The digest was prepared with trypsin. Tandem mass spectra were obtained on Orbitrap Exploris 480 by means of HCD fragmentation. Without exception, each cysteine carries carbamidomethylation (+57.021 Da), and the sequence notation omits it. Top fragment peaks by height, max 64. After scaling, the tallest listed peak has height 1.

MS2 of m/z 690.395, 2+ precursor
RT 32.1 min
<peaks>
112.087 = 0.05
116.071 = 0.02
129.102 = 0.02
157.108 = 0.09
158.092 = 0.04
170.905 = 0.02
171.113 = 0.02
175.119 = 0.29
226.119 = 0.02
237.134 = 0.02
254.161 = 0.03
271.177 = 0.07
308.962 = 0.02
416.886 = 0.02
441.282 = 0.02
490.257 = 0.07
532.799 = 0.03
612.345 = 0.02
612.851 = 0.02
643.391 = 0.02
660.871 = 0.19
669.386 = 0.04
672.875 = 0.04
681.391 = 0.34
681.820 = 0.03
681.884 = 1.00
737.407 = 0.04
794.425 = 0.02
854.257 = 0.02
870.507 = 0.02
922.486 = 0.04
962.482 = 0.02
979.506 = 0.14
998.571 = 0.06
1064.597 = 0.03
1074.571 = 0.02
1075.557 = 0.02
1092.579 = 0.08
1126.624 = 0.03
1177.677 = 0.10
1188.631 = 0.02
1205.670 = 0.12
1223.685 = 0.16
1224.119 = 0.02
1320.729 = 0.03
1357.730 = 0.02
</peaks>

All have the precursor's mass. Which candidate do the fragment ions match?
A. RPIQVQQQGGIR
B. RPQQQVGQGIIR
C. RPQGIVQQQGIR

Best fit: B
b and y ion matches: 7 for A, 15 for B and 8 for C.

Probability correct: 99%
Identified fragments: [(681.88, "parent-17^2+"), (681.39, "parent-18^2+"), (175.12, "y1"), (1223.69, "y11"), (979.51, "b9"), (1205.67, "b11"), (1177.68, "a11"), (157.11, "y1-18"), (1092.58, "b10"), (490.26, "b9^2+"), (271.18, "y2-17"), (998.57, "y9"), (112.09, "imm(R-17)"), (737.41, "b6"), (158.09, "y1-17"), (922.49, "b8"), (1064.60, "a10"), (254.16, "b2"), (1126.62, "y10"), (794.43, "b7"), (441.28, "y4-17"), (171.11, "GI internal"), (226.12, "PQ internal"), (1074.57, "b10-18"), (237.13, "b2-17"), (612.85, "y11^2+ isotope"), (870.51, "y8"), (612.35, "y11^2+"), (643.39, "y6"), (962.48, "b9-17"), (1075.56, "b10-17")]